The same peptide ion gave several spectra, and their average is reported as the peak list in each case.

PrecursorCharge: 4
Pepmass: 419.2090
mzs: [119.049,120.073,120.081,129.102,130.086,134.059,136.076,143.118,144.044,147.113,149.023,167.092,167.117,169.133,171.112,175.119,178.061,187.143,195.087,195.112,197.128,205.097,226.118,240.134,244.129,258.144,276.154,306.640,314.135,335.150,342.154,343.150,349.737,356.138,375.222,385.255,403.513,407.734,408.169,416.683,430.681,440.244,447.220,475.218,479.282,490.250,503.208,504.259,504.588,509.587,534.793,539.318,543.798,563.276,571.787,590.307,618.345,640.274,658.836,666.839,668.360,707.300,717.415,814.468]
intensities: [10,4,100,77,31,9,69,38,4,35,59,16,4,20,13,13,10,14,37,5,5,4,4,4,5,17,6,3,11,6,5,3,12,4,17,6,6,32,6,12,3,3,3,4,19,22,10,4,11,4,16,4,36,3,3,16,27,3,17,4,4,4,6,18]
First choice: FGHH(+15.99)GGNHPVKDVEK
Probability correct: 45%
Other candidates: FGHHGGNH(+15.99)PVKDVEK 40%; FGH(+15.99)HGGNHPVKDVEK 10%
Species: Escherichia coli
Annotation for the first candidate: 147.113 y1; 276.154 y2; 375.222 y3; 490.250 y4; 618.345 y5; 717.415 y6; 814.468 y7; 407.734 y7^2; 590.307 y11^2; 666.839 y12^2; 509.587 y14^3; 205.097 b2; 342.154 b3; 430.681 b8^2; 129.102 y1-H2O; 130.086 y1-NH3; 258.144 y2-H2O; 440.244 int(PVKD); 539.318 int(PVKDV); 668.360 int(PVKDVE); 120.081 immonium F

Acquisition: The sample comes from Escherichia coli. Fragmentation was done with HCD.